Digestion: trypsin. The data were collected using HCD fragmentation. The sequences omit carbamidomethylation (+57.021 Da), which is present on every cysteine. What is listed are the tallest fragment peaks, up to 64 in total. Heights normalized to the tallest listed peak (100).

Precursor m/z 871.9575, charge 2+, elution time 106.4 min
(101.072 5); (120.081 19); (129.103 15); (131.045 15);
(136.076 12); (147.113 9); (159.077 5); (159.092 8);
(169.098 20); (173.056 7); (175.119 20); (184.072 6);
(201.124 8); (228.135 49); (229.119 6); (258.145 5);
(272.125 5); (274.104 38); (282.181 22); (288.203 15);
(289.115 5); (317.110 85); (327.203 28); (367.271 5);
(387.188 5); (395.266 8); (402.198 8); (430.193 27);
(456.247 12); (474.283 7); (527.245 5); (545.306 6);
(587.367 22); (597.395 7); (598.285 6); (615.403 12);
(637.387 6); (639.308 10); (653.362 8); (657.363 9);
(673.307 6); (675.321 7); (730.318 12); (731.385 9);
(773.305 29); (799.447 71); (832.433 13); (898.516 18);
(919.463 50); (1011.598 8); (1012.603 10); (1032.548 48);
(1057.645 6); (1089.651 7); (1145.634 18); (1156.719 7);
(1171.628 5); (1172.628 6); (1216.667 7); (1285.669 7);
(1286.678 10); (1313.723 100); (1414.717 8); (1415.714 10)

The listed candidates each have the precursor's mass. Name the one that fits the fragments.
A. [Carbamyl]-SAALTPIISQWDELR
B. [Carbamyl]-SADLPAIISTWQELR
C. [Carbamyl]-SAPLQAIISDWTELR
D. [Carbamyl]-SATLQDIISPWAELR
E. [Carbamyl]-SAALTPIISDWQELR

[Carbamyl]-SADLPAIISTWQELR, listed as B.

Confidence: 99%
Peak assignments: y11 = 1313.723; b3 = 317.110; y7 = 919.463; y8 = 1032.548; b4 = 430.193; int. LPA = 282.181; y1 = 175.119; int. PA = 169.098; y9 = 1145.634; b1 = 131.045; y2 = 288.203; y6 = 832.433; y5 = 731.385; y11(2+) = 657.363; a4 = 402.198; int. LPAI = 395.266; int. IS = 201.124; imm. W = 159.092; y10 = 1216.667; b2-H2O = 184.072; y4 = 545.306; b6 = 598.285; int. DL = 229.119; a3 = 289.115; b5 = 527.245; imm. Q = 101.072